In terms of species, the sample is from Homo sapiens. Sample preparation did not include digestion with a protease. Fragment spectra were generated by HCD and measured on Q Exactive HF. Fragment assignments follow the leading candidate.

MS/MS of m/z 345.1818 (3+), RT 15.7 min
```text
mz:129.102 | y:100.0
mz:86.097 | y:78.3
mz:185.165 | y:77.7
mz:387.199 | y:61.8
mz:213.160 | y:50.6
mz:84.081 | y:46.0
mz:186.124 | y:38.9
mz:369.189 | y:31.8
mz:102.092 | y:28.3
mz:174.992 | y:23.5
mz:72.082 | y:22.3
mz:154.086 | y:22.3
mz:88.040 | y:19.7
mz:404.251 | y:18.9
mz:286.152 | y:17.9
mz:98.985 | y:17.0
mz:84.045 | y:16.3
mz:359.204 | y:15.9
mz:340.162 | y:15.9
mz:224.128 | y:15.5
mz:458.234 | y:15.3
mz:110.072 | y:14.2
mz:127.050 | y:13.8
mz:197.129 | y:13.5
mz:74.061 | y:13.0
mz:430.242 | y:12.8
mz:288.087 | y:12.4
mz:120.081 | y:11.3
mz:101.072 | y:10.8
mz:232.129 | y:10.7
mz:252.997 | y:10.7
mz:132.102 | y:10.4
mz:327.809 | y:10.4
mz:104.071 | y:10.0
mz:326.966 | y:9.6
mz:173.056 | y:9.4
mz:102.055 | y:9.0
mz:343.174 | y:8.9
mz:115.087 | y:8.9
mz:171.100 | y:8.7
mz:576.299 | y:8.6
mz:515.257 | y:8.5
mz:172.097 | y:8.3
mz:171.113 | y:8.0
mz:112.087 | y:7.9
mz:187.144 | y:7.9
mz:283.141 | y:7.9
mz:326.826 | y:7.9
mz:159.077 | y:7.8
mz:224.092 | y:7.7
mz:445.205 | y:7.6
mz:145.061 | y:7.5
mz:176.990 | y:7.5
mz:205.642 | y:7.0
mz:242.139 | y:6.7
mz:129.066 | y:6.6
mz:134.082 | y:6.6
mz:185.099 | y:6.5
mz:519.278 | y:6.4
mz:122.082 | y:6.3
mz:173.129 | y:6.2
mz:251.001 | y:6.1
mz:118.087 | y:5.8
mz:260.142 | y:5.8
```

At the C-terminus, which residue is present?
Leucine or isoleucine, symbol L/I.

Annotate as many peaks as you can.
mz,ion
86.097,immonium L/I
387.199,b3
84.081,immonium K-NH3
369.189,b3-H2O
88.040,immonium D
404.251,y4
286.152,b2
84.045,immonium E-H2O
359.204,a3
458.234,b4
74.061,immonium T
430.242,a4
132.102,y1
102.055,immonium E
576.299,y6
515.257,b5
112.087,immonium R-NH3
185.099,b3-H2O++
519.278,y5
260.142,y5++

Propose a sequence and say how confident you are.
RETAGDGKSI [99%]